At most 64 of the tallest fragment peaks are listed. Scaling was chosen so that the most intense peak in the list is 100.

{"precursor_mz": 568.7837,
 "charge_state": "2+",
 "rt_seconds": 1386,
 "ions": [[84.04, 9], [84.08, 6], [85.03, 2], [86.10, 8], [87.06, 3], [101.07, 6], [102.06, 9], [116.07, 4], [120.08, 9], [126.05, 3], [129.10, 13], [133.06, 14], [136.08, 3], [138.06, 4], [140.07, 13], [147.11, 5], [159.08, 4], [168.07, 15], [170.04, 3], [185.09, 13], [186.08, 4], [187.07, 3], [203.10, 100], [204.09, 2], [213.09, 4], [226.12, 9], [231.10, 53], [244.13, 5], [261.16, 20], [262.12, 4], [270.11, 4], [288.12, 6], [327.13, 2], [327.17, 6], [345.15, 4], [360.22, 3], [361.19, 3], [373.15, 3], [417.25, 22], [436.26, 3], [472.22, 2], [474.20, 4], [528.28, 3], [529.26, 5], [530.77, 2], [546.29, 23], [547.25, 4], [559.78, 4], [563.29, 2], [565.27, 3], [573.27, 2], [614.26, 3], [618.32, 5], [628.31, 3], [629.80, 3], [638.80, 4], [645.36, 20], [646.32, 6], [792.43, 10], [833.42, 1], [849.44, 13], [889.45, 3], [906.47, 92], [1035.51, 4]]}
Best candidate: TEGGFVEGVNK [99%]
Molecular formula: C49H77N13O18
Theoretical neutral mass: 1135.5510 Da
Mass error: +1.7 ppm
Share of listed intensity explained: 75%
Backbone bonds with an ion: 10 of 10
Protein match: Bile salt-activated lipase (CEL, P19835)
Residues: 28-38
Measured neutral mass: 1135.553 Da
Annotation:
* 147.11 = y1+
* 261.16 = y2+
* 360.22 = y3+
* 417.25 = y4+
* 546.29 = y5+
* 645.36 = y6+
* 792.43 = y7+
* 849.44 = y8+
* 906.47 = y9+
* 1035.51 = y10+
* 231.10 = b2+
* 288.12 = b3+
* 129.10 = y1-H2O+
* 244.13 = y2-NH3+
* 528.28 = y5-H2O+
* 889.45 = y9-NH3+
* 213.09 = b2-H2O+
* 270.11 = b3-H2O+
* 327.13 = b4-H2O+
* 474.20 = b5-H2O+
* 573.27 = b6-H2O+
* 203.10 = a2+
* 559.78 = precursor-H2O++
* 159.08 = internal EG-CO
* 187.07 = internal EG
* 262.12 = internal GGF
* 361.19 = internal GGFV
* 84.04 = imm(E-H2O)
* 84.08 = imm(K-NH3)
* 87.06 = imm(N)
* 102.06 = imm(E)
* 120.08 = imm(F)

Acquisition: The sample was obtained from Homo sapiens. The study asks whether peptides from dietary cow's milk proteins pass into human breast milk. Breast milk from mothers drinking a cup of bovine milk daily was compared, in blinded assays, with milk from mothers on a strict dairy-free diet, using LC-MS/MS peptide identification alongside Western blot and ELISA. The sample: material: breast milk. How were the ions fragmented? By HCD.